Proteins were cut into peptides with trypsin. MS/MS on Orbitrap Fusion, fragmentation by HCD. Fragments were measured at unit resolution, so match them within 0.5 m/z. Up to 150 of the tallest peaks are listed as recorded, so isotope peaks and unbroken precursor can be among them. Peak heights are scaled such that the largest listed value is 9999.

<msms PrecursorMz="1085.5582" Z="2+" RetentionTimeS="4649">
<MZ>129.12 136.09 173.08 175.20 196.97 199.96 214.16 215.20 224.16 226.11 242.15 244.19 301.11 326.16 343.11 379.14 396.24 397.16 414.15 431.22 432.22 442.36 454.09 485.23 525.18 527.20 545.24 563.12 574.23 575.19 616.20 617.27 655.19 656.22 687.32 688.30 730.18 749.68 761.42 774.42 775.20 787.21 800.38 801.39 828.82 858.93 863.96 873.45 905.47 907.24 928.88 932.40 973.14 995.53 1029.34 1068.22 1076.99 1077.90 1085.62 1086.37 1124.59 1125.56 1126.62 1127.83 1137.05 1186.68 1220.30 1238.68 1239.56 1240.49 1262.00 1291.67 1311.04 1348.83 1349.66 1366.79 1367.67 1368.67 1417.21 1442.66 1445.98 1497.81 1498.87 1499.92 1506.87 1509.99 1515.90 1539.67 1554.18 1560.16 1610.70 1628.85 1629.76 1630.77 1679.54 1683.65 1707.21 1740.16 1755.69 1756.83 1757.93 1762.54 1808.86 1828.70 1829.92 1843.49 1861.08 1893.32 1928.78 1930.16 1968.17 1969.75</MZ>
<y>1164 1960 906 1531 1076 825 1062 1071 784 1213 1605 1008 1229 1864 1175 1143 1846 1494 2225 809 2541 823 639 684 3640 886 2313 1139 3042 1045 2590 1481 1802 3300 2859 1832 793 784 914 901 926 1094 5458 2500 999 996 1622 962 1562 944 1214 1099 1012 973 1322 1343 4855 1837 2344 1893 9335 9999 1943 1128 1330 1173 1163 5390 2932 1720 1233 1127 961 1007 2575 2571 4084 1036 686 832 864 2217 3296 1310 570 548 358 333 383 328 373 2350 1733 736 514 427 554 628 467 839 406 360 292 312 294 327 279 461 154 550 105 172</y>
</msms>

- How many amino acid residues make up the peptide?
  Its length is 19 residues.

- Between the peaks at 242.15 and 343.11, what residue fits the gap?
  Gap of 100.96 observed, consistent with residue mass 101.05 for threonine (T).

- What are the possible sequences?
  QLTAQMMQNPQVLAALQER
Match confidence: 99%
Next best: -

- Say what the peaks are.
  1125.56 [b10-H2O], 1124.59 [y10], 800.38 [y7], 1238.68 [y11], 1076.99 [precursor-H2O^2], 525.18 [b5-NH3], 656.22 [b6-NH3], 1239.56 [y11+i], 687.32 [y6], 616.20 [y5], 1349.66 [y12-NH3], 1366.79 [y12], 432.22 [y3], 801.39 [y7+i], 1628.85 [y14], 545.24 [y4], 414.15 [b4], 1497.81 [y13], 1126.62 [b10-H2O+i], 326.16 [b3-NH3], 396.24 [b4-H2O], 655.19 [b6-H2O], 1629.76 [y14+i], 242.15 [b2], 175.20 [y1], 1029.34 [b9-NH3], 343.11 [b3], 932.40 [b8], 787.21 [b7-NH3], 214.16 [a2], 527.20 [y4-H2O], 1756.83 [y15], 224.16 [b2-H2O], 1757.93 [y15+i], 1610.70 [y14-H2O]

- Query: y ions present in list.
  y1, y3, y4, y5, y6, y7, y10, y11, y12, y13, y14 and y15.